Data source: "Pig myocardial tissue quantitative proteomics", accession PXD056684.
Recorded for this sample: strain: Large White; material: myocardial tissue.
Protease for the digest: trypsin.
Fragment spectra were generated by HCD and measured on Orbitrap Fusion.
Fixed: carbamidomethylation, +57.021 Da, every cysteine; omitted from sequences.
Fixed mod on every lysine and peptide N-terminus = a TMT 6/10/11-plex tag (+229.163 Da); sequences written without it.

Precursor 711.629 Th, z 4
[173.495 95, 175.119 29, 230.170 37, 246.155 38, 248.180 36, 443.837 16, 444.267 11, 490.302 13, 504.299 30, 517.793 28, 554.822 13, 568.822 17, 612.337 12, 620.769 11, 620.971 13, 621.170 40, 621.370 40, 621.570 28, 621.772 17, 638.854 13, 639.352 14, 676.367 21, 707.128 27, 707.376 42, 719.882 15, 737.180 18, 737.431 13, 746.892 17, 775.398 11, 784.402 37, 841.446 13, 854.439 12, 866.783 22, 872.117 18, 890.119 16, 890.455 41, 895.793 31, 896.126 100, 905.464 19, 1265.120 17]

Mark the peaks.
y1 at 175.119; y2 at 246.155; y7(2+) at 517.793; y9(2+) at 638.854; y11(2+) at 746.892; y13(2+) at 854.439; b4(2+) at 504.299; b5(2+) at 568.822; b6(2+) at 612.337; b7(2+) at 676.367; b8(2+) at 719.882; b9(2+) at 784.402; b11(2+) at 905.464; b16(3+) at 866.783; b9-H2O(2+) at 775.398; precursor-H2O(4+) at 707.128; precursor-NH3(4+) at 707.376; intact tag at 230.170; y9(2+) isotope at 639.352

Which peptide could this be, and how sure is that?
QKYEESQSELESSQKEAR (confidence 99%)

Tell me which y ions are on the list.
y1, y2, y7, y9, y11 and y13.

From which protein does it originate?
Myosin-7 (MYH7, P79293), residues 1458 to 1475 (shared; other genes: 22).

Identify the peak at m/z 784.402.
At m/z 784.402: b9(2+), corresponding to the first 9 residues (QKYEESQSE), charge 2+.

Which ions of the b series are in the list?
b4, b5, b6, b7, b8, b9, b11 and b16.